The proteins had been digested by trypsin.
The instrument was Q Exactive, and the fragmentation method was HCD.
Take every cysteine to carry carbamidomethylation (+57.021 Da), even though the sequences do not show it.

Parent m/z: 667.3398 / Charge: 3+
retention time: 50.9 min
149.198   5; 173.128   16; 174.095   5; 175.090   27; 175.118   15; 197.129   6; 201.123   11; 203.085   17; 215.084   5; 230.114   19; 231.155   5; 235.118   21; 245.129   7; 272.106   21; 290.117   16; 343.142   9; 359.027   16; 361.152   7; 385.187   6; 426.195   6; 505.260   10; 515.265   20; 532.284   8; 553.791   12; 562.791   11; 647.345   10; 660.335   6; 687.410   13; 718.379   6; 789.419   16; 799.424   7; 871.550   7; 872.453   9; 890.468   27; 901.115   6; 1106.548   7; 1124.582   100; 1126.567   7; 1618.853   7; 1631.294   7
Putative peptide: MASLMTQIPHTAAGQTVSR
Estimated confidence: near certain
Alternative assignments: none close
Modified residues: none; Matched intensity: 73%; Bonds covered: 8 of 18; Precursor neutral mass: 1998.998 Da
Identified fragments:
149.198   5 = ?; 173.128   16 = int(SL-CO); 174.095   5 = ?; 175.090   27 = a2; 175.118   15 = y1; 197.129   6 = ?; 201.123   11 = int(SL); 203.085   17 = b2; 215.084   5 = ?; 230.114   19 = int(TQ); 231.155   5 = ?; 235.118   21 = int(PH); 245.129   7 = int(LM); 272.106   21 = b3-H2O; 290.117   16 = b3; 343.142   9 = int(MTQ-H2O); 359.027   16 = ?; 361.152   7 = int(MTQ); 385.187   6 = b4-H2O; 426.195   6 = ?; 505.260   10 = y10-H2O++; 515.265   20 = ?; 532.284   8 = ?; 553.791   12 = y11-H2O++; 562.791   11 = y11++; 647.345   10 = y6; 660.335   6 = ?; 687.410   13 = ?; 718.379   6 = y7; 789.419   16 = y8; 799.424   7 = ?; 871.550   7 = ?; 872.453   9 = y9-H2O; 890.468   27 = y9; 901.115   6 = ?; 1106.548   7 = ?; 1124.582   100 = y11; 1126.567   7 = ?; 1618.853   7 = ?; 1631.294   7 = ?